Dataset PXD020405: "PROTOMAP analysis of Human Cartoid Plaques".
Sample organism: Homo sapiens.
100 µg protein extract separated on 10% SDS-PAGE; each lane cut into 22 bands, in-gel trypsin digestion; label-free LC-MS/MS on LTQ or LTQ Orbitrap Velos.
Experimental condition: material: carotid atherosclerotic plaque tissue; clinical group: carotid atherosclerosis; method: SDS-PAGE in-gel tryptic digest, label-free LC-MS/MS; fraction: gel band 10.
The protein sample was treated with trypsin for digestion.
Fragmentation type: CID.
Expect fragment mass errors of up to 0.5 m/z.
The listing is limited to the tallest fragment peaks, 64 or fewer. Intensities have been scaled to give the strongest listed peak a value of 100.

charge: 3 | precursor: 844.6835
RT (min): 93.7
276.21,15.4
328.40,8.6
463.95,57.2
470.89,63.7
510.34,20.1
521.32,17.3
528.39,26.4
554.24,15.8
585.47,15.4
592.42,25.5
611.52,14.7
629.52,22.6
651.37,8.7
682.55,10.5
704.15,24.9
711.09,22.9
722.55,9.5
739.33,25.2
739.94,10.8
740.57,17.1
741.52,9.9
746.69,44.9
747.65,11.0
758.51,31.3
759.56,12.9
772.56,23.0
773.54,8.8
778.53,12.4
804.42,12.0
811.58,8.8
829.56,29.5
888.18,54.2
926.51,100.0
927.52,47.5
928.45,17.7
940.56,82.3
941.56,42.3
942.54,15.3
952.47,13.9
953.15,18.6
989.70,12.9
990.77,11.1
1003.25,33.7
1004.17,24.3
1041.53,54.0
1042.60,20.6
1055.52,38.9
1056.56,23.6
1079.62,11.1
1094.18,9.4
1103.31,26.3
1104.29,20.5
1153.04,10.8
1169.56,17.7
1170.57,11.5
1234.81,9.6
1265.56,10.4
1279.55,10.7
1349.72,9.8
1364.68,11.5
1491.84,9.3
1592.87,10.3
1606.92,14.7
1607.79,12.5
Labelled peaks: 276.21 = y2 | 328.40 = b3 | 463.95 = y7 2+ | 510.34 = b5-H2O | 521.32 = y8 2+ | 528.39 = b5 | 554.24 = y4 | 585.47 = y10 2+ | 611.52 = b6-H2O | 629.52 = b6 | 682.55 = b12 2+ | 711.09 = b13 2+ | 746.69 = b14 2+ | 758.51 = b7 | 759.56 = b7 isotope | 772.56 = y13 2+ | 811.58 = b8-H2O | 829.56 = b8 | 888.18 = y15 2+ | 926.51 = y7 | 927.52 = y7 isotope | 952.47 = y16 2+ | 1003.25 = y17 2+ | 1041.53 = y8 | 1042.60 = y8 isotope | 1094.18 = y19-H2O 2+ | 1103.31 = y19 2+ | 1169.56 = y10 | 1170.57 = y10 isotope | 1234.81 = b11 | 1491.84 = b14 | 1606.92 = b15 | 1607.79 = b15 isotope
Peptide call: EVVSLTEAC[+57.0215]C[+71.0371]AEGADPDC[+57.0215]YDTR - 0.70